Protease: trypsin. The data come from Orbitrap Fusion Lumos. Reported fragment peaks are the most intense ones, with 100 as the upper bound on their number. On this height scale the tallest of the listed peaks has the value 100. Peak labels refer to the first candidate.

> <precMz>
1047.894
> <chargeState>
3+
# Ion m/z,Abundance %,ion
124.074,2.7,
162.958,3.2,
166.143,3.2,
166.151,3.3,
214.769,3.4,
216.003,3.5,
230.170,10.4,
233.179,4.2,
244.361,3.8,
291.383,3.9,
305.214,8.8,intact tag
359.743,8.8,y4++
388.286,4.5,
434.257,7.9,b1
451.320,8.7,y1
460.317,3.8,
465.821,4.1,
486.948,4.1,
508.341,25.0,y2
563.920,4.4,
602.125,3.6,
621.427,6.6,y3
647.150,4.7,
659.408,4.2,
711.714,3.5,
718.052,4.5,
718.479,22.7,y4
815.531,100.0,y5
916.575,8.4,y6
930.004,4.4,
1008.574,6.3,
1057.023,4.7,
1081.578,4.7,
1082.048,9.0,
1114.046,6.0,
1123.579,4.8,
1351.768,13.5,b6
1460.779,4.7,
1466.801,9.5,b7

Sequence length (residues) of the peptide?
19 residues in total.

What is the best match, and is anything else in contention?
(+304.21)-EIEK(+304.21)QDDM(+15.99)TSFYNTPPLGK(+304.21)
Posterior probability: 0.99
Not ruled out: none close